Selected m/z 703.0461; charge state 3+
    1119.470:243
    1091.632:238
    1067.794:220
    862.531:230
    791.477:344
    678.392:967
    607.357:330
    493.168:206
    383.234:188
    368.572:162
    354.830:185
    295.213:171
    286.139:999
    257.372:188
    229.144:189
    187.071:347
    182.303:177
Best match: DAVIC[Carbamidomethyl]SVSALAASALAVAVYR 0.90
Chemical formula: C92H155N25O29S
Calculated mass: 2106.1143 Da
Share of listed intensity explained: 60%
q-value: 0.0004
From protein: Methyltransferase type 11 domain-containing protein (NEMVEDRAFT_v1g178601, A7RJ18)
Residues: 5-25
Measured neutral mass: 2106.116 Da
Marked peaks:
    1119.470:243 "?"
    1091.632:238 "y11"
    1067.794:220 "?"
    862.531:230 "?"
    791.477:344 "y7"
    678.392:967 "y6"
    607.357:330 "y5"
    493.168:206 "?"
    383.234:188 "?"
    368.572:162 "?"
    354.830:185 "?"
    295.213:171 "?"
    286.139:999 "b3"
    257.372:188 "?"
    229.144:189 "?"
    187.071:347 "b2"
    182.303:177 "?"

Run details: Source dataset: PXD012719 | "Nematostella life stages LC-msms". Sample species: Nematostella vectensis. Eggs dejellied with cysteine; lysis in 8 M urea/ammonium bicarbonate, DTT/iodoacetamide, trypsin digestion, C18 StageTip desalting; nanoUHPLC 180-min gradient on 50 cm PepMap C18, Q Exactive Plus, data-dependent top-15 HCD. The protein sample was treated with trypsin for digestion. Peaks come from MaxQuant's processed lists, in which most multiply charged fragments are given as 1+.